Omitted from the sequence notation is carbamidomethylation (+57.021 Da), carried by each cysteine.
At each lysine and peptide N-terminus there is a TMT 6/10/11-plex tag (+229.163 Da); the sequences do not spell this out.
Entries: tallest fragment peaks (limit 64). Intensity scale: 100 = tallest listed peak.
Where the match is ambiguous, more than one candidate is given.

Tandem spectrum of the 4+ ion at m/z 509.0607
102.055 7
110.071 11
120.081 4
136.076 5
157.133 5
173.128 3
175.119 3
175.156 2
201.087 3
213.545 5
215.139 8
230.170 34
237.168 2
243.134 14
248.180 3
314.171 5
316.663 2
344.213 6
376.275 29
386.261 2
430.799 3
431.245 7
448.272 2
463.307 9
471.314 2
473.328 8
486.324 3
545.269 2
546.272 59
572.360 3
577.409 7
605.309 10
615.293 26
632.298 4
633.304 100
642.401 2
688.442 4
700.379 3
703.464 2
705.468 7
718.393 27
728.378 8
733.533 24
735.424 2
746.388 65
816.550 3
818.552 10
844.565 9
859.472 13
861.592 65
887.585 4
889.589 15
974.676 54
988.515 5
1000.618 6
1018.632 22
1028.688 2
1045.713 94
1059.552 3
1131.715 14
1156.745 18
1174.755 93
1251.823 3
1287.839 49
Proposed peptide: NSDSILEAIQKK
Match probability: 99%
Mods: only the fixed ones
Chemical formula: C81[13C]12H160N19[15N]3O27
Calculated mass: 2032.2137 Da
Precursor error: +0.0 ppm
Explained intensity: 82%
Bonds covered: 11 of 11
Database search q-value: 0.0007
Precursor neutral mass: 2032.214 Da
Annotated peaks:
102.055  immonium E
201.087  internal EA
215.139  internal LE-CO
230.170  cleaved tag
243.134  internal LE
314.171  internal LEA
344.213  b1
376.275  y1
431.245  b2
486.324  internal QK
546.272  b3
605.309  a4
615.293  b4-H2O
633.304  b4
718.393  a5
728.378  b5-H2O
733.533  y2
746.388  b5
844.565  y3-NH3
859.472  b6
861.592  y3
974.676  y4
988.515  b7
1028.688  y5-NH3
1045.713  y5
1059.552  b8
1156.745  y6-H2O
1174.755  y6
1287.839  y7

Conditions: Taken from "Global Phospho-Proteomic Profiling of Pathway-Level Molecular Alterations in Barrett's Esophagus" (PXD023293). Species: Homo sapiens. Sample details: material: esophageal biopsy; multiplexed: Barrett's esophagus, paired adjacent normal and non-Barrett's control biopsies. The proteins had been digested by trypsin. The measurements were made on Q Exactive HF-X. Fragments with a clear isotope pattern were recalculated as singly charged ions.